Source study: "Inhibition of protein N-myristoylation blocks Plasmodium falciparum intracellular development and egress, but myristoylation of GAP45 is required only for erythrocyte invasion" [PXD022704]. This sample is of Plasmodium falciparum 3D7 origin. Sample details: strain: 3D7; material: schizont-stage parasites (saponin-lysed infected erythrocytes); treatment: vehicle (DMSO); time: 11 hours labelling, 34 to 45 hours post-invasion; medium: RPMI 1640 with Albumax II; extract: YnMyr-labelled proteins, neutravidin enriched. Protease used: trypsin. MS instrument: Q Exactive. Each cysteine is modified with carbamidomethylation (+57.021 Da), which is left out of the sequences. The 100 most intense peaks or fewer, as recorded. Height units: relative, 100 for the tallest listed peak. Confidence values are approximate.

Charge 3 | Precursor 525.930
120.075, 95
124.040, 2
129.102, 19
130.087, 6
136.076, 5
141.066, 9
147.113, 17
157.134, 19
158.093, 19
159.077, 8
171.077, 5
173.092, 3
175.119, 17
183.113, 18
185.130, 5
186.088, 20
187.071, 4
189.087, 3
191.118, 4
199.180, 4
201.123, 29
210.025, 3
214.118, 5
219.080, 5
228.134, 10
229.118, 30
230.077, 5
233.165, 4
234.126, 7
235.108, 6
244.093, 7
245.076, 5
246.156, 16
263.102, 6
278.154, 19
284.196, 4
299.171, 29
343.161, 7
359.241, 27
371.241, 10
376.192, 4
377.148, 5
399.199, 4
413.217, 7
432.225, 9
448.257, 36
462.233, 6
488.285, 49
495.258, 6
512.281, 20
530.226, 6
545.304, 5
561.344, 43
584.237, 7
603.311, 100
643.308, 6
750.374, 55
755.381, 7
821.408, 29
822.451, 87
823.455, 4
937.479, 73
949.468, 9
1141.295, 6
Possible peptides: {"NAINVDQAFDEIAR": "near certain, 99%"}
PTMs: none
Molecular formula: C67H106N20O24
Monoisotopic mass: 1574.7689 Da
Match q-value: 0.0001
Taxon: Plasmodium falciparum
Measured neutral mass: 1574.768 Da
Peak assignments:
a2: 158.093
y1: 175.119
b2: 186.088
y2: 246.156
b3: 299.171
y3: 359.241
b4: 413.217
y4: 488.285
b5-17: 495.258
b5: 512.281
y5: 603.311
y6: 750.374
b7: 755.381
y7: 821.408
y8: 949.468
Probable co-eluting peptide: IDNFLGIMK, 2+, precursor 525.79. Ions: y1 147.113, b2 229.118, y2 278.154, b3 343.161, y4 448.257, y5 561.344, y7 822.451, y8 937.479